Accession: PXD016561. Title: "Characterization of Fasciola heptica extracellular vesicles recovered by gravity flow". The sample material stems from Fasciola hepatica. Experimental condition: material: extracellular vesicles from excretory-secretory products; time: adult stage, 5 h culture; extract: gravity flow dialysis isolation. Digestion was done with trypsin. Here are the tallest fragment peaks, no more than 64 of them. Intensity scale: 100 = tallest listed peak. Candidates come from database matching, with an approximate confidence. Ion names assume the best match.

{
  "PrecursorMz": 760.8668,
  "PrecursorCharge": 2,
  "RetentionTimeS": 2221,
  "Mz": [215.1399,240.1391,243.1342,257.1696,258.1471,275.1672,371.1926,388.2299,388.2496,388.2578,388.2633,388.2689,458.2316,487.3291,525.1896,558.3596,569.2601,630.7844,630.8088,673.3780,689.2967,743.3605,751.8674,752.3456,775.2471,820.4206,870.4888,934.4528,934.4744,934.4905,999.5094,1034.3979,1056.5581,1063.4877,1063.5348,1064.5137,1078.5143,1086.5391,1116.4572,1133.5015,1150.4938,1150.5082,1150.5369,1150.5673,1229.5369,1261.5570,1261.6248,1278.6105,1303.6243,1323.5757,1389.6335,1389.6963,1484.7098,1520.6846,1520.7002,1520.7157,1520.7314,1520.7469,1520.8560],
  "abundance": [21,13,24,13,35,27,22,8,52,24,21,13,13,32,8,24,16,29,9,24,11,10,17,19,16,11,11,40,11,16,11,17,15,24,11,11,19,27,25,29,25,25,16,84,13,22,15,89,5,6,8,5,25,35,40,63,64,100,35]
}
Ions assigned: 275.17 y2; 388.26 y3; 487.33 y4; 558.36 y5; 673.38 y6; 820.42 y7; 934.47 y8; 1063.49 y9; 1150.54 y10; 1278.61 y11; 243.13 b2; 371.19 b3; 458.23 b4; 1034.40 b9; 258.15 y2-NH3; 999.51 y9-CH4SO; 1086.54 y10-CH4SO; 1133.50 y10-NH3; 1261.56 y11-NH3; 630.81 y11-H2O^2; 1389.63 y12-H2O; 569.26 b5-H2O; 1116.46 b10-NH3; 1229.54 b11-NH3; 215.14 a2; 751.87 parent-H2O^2; 752.35 parent-NH3^2; 1520.73 parent
Best match: LEQSENM[+15.9949]DAVLQK
Confidence: 99%
Modifications: oxidation on M7; Theoretical neutral mass: 1519.7188 Da; Cleavages seen: 10 of 12; Measured neutral mass: 1519.719 Da